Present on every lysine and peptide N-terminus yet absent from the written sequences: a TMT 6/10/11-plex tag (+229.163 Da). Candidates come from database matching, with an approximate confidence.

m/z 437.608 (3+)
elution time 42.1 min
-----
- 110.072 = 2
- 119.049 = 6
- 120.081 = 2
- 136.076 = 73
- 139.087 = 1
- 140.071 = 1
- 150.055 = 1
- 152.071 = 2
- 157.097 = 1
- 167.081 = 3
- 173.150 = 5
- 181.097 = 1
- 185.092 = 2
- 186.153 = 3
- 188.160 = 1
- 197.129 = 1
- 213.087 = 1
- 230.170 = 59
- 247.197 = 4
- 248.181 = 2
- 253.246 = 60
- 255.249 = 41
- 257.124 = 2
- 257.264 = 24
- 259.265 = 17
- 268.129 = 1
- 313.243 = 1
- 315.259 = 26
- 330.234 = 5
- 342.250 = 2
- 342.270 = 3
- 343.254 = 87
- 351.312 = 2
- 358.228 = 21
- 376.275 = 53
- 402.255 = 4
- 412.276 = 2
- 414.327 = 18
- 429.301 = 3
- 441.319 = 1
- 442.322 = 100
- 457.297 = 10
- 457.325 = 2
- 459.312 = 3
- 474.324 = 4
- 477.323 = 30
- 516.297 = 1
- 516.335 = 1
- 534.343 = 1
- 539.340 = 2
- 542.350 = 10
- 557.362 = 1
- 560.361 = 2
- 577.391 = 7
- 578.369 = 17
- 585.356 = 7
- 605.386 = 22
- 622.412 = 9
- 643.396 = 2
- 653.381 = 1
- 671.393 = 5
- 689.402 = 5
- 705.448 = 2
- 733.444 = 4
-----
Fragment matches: y1+ +K 376.275, y2+ +T 477.323, y3+ +T 578.369, b1+ +L 343.254, b2+ +V 442.322, b3+ +Y 605.386, b4+ +Q 733.444, y2-H2O+ 459.312, y3-H2O+ 560.361, y4-NH3+ 689.402, a1+ 315.259, a2+ 414.327, a3+ 577.391, a4+ 705.448, immonium Y 136.076, whole tag 230.170
Peptide: LVYQTTK
Match confidence: 0.99
Modified residues: only the fixed ones; Calculated mass: 1309.8011 Da; Matched intensity: 63%; Backbone bonds with an ion: 6 of 6; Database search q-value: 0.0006; Order not fixed by the main ion series: none

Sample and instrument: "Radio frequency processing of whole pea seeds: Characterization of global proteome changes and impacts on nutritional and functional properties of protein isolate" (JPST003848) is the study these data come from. Taxonomy: Lathyrus oleraceus subsp. oleraceus. Sample conditions: material: seed protein isolate. Proteolysis was carried out with trypsin. Analysis was carried out on Q Exactive.